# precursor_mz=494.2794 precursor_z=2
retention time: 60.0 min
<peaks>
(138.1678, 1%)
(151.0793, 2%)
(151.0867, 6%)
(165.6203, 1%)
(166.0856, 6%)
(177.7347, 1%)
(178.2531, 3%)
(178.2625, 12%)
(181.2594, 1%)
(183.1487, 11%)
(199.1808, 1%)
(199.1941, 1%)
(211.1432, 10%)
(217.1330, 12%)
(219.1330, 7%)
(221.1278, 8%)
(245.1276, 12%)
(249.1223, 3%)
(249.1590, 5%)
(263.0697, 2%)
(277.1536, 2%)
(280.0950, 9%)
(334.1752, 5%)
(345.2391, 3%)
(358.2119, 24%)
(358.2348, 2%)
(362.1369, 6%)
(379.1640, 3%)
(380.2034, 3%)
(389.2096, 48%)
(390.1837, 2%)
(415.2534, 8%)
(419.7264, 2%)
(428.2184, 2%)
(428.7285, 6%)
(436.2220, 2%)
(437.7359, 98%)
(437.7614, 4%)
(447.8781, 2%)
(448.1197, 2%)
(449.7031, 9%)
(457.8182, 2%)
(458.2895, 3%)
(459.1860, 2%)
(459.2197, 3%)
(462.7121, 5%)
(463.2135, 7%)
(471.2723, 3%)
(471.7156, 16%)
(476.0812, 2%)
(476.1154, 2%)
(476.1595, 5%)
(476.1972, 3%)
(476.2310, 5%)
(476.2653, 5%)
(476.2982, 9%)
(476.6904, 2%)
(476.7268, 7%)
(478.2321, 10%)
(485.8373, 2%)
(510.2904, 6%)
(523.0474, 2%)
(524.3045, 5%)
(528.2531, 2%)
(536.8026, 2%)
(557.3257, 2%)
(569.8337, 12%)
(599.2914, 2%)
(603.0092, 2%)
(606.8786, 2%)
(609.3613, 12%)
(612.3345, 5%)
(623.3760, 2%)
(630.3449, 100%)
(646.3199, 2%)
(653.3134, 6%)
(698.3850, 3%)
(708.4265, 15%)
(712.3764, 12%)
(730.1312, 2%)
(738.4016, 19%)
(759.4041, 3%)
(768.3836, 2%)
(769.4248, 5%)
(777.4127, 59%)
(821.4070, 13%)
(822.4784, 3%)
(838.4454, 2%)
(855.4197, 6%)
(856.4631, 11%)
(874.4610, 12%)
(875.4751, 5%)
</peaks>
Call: LPFPKDASL
Estimated confidence: almost certain
Other candidates: none in contention
Elemental formula: C47H74N10O13 | Error: +0.6 ppm | Intensity explained: 54% | Bond coverage: 6 of 8 | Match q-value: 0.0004 | Species: Homo sapiens | Precursor neutral mass: 986.544 Da
Peak assignments:
219.13: y2
630.34: y6
777.41: y7
389.21: y7^2
874.46: y8
437.74: y8^2
211.14: b2
358.21: b3
698.39: b6
769.42: b7
428.73: b8^2
612.33: y6-18
759.40: y7-18
380.20: y7-18^2
838.45: b8-18
419.73: b8-18^2
183.15: a2
217.13: internal-PF-28
245.13: internal-PF

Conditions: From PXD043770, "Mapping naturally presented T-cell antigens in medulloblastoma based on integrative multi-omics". The sample material stems from Homo sapiens. The sample: material: brain tumor tissue; clinical group: medulloblastoma; extract: HLA class I immunoprecipitation (W6/32). Which protease was used? None; the peptides were measured undigested. Fragmentation by CID; spectra measured on Orbitrap Fusion Lumos.